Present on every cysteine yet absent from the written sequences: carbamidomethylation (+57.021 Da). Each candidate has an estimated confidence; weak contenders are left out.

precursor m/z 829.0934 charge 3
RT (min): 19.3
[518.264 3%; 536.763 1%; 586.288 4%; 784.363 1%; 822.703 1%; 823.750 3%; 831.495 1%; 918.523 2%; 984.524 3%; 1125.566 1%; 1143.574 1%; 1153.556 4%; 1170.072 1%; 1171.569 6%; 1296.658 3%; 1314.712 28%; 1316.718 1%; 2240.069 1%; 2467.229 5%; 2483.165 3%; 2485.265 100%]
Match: LKM(+15.99)EPPTGDSVPANNSSAVTQVVK (0.90)
Modifications: oxidation on M3
Calculated mass: 2484.2530 Da
Precursor error: +2.2 ppm
Share of listed intensity explained: 90%
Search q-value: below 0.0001
Measured neutral mass: 2484.258 Da
Order not fixed by the main ion series: L1-E4, P5-S10, P12-N15, S17-V22
Labelled peaks: 2485.265 [prec] | 1314.712 [y13] | 1171.569 [b11] | 1153.556 [b11-18] | 586.288 [b11^2] | 518.264 [b4] | 984.524 [y20^2] | 918.523 [y9] | 831.495 [y8] | 1143.574 [a11] | 536.763 [b10^2] | 784.363 [b15^2] | 1170.072 [b23^2] | 2240.069 [b22]

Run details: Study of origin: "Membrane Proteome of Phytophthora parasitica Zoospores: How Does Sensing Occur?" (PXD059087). The sample material stems from Phytophthora nicotianae. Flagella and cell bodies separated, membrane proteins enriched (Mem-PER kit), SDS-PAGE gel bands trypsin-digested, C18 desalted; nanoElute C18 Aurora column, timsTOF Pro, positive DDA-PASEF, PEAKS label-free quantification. Enzymatic digestion was performed using trypsin. Acquisition was done on timsTOF Pro.